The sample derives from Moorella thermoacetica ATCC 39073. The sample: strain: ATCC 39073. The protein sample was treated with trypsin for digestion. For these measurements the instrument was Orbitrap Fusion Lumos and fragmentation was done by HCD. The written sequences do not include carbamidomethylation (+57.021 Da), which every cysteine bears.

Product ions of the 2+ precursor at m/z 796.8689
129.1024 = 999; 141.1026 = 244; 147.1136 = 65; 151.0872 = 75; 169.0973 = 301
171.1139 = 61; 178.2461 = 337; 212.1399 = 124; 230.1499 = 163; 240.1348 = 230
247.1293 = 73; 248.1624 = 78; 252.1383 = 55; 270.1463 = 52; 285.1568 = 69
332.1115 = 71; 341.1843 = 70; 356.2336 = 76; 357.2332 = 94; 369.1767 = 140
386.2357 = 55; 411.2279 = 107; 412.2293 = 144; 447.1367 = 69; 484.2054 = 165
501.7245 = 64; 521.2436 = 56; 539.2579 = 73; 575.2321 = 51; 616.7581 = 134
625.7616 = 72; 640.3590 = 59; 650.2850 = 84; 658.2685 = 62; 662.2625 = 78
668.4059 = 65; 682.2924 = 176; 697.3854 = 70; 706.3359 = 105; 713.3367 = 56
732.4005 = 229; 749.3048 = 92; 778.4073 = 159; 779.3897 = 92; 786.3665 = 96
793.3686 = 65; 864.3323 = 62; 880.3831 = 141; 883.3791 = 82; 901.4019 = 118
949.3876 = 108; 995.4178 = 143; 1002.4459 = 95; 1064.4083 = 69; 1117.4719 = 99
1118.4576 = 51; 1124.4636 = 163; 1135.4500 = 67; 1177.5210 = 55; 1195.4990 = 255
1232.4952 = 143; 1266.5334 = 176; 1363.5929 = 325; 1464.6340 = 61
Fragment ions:
212.1399 → b(2)-H2O+
230.1499 → b(2)+
240.1348 → int PAA
247.1293 → y(2)+
270.1463 → int TPA
332.1115 → int EDS
341.1843 → int TPAA
369.1767 → int PAAE
447.1367 → int DTDD
484.2054 → int PAAED
682.2924 → y(13)++
706.3359 → y(6)+
713.3367 → b(7)+
793.3686 → y(7)+
880.3831 → y(8)+
995.4178 → y(9)+
1124.4636 → y(10)+
1195.4990 → y(11)+
1266.5334 → y(12)+
1363.5929 → y(13)+
1464.6340 → y(14)+
Peptide candidates:
- KTPAAEDSSKDTDDI (99%)
PTMs: none
Mass error: +1.2 ppm
Backbone bonds with an ion: 10 of 14
Taxon: Moorella thermoacetica
Neutral mass: 1591.723 Da
Residues whose order the peaks leave open: K10-D13, D14-I15